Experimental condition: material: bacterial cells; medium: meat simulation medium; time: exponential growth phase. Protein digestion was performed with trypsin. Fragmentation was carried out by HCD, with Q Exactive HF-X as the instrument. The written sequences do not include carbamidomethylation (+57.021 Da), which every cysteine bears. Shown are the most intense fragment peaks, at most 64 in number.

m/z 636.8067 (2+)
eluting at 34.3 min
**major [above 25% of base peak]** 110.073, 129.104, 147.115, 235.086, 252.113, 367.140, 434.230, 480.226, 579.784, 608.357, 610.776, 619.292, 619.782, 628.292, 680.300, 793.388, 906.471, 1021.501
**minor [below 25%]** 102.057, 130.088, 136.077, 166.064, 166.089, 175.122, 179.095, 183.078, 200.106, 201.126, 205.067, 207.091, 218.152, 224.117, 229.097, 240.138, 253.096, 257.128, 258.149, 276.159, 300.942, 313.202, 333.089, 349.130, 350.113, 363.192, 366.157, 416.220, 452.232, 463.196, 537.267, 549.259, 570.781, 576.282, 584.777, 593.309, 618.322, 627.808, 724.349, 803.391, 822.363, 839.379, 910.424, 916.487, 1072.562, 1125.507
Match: NHDLIMDASEK
How sure: 99%
Formula: C52H85N15O20S
Error: +13.5 ppm
Bond coverage: 10 of 10
Protein: Transcription-repair-coupling factor (mfd, A0AAW8R9C1)
Residues: 249-259
Taxon: Carnobacterium divergens
Residues the ladder does not order: none
Explained peaks: 102.057 is immonium E, 110.073 is immonium H, 129.104 is y1-H2O, 130.088 is y1-NH3, 147.115 is y1, 224.117 is a2, 235.086 is b2-NH3, 252.113 is b2, 253.096 is internal HD, 258.149 is y2-H2O, 276.159 is y2, 349.130 is b3-H2O, 350.113 is b3-NH3, 363.192 is y3, 367.140 is b3, 416.220 is y4-H2O, 434.230 is y4, 452.232 is a4, 463.196 is b4-NH3, 480.226 is b4, 549.259 is y5, 570.781 is y10-H2O²⁺, 576.282 is b5-NH3, 579.784 is y10²⁺, 593.309 is b5, 628.292 is prec-NH3²⁺, 680.300 is y6, 724.349 is b6, 793.388 is y7, 822.363 is b7-NH3, 839.379 is b7, 906.471 is y8, 910.424 is b8, 1021.501 is y9